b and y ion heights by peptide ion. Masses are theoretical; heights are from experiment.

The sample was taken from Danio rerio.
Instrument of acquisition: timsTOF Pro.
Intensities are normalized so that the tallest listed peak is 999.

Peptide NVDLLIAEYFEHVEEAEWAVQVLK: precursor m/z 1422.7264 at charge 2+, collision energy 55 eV
214.12 156 b2
260.20 700 y2
329.15 675 b3
359.27 584 y3
442.23 311 b4
487.32 285 y4
555.31 350 b5
586.39 818 y5
657.43 130 y6
668.40 311 b6
739.43 584 b7
843.51 260 y7
868.48 999 b8
972.55 363 y8
1031.54 545 b9
1172.63 584 y10
1307.65 298 b11
1444.71 117 b12
1537.80 532 y13

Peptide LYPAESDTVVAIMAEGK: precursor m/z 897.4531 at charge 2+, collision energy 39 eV
277.15 390 b2
333.18 247 y3
374.21 241 b3
404.21 368 y4
445.24 270 b4
535.25 976 y5
574.29 534 b5
648.34 379 y6
661.32 235 b6
719.38 270 y7
776.35 69 b7
818.44 999 y8
877.39 138 b8
917.51 218 y9
976.46 155 b9
1018.56 281 y10
1075.53 57 b10
1133.59 52 y11
1220.62 121 y12
1349.66 132 y13
1517.75 172 y15

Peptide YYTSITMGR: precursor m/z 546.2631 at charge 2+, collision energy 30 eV
232.14 126 y2
327.13 270 b2
363.18 144 y3
428.18 253 b3
464.23 408 y4
577.31 402 y5
664.34 488 y6
765.39 999 y7
928.46 327 y8

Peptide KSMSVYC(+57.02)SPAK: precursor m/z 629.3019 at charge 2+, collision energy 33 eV
216.13 186 b2
315.20 999 y3
347.17 226 b3
402.23 333 y4
434.21 320 b4
533.28 280 b5
562.27 386 y5
696.34 73 b6
725.33 60 y6
824.40 233 y7
911.43 153 y8
943.40 140 b8
1040.45 73 b9
1042.47 127 y9
1111.49 366 b10
1129.50 140 y10

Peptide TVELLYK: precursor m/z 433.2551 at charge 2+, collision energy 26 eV
310.18 999 y2
330.17 121 b3
423.26 193 y3
443.25 175 b4
536.34 650 y4
665.39 856 y5
764.46 282 y6

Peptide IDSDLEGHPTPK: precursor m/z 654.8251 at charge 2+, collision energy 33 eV
229.12 325 b2
244.17 353 y2
316.15 325 b3
345.21 183 y3
431.18 785 b4
442.27 532 y4
544.26 173 b5
579.32 294 y5
636.35 999 y6
673.30 218 b6
730.33 45 b7
765.39 760 y7
867.38 335 b8
878.47 384 y8
964.44 166 b9
993.50 76 y9
1065.48 145 b10
1080.53 591 y10
1195.56 332 y11

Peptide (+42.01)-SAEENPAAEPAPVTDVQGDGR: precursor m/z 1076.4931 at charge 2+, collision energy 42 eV
201.09 365 b2
330.13 391 b3
347.17 434 y3
404.19 721 y4
459.17 313 b4
532.25 487 y5
573.22 660 b5
631.32 278 y6
670.27 348 b6
741.30 999 b7
746.34 182 y7
812.34 808 b8
847.39 365 y8
941.38 400 b9
1043.51 330 y10
1114.55 321 y11
1211.60 478 y12
1340.64 174 y13
1411.68 165 y14
1579.77 104 y16